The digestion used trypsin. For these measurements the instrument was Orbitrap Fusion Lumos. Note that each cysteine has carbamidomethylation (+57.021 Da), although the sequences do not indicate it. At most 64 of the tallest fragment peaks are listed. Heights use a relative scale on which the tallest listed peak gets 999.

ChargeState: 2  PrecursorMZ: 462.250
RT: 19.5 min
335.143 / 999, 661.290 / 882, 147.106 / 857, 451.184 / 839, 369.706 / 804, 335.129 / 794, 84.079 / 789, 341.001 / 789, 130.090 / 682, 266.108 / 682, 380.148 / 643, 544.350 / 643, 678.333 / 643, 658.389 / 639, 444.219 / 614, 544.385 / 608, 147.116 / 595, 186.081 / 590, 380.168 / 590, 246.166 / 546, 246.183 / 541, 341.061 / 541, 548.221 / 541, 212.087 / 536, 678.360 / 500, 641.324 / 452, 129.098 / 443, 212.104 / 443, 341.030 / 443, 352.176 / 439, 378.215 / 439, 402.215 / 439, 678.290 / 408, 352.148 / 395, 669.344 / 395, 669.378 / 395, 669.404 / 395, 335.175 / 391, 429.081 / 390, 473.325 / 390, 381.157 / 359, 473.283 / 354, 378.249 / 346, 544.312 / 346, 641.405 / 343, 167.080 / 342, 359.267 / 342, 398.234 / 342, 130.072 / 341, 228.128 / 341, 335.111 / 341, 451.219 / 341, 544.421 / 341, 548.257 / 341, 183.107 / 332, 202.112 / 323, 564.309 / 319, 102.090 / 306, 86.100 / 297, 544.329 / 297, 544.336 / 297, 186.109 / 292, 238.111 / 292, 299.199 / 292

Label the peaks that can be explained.
147.116 = y1+, 246.183 = y2+, 359.267 = y3+, 473.325 = y4+, 544.350 = y5+, 658.389 = y6+, 378.215 = y7++, 266.108 = b3+, 380.148 = b4+, 451.184 = b5+, 678.333 = b7+, 130.090 = y1-NH3+, 369.706 = y7-NH3++, 398.234 = y8-NH3++, 548.221 = b6-NH3+, 661.290 = b7-NH3+, 238.111 = a3+, 84.079 = Imm-K-NH3, 381.157 = b4+ M+1

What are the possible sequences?
* [Gln->pyro-Glu]-QGPNANLVK (0.99)

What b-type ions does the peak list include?
b3, b4, b5 and b7.

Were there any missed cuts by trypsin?
Missed cleavages: none.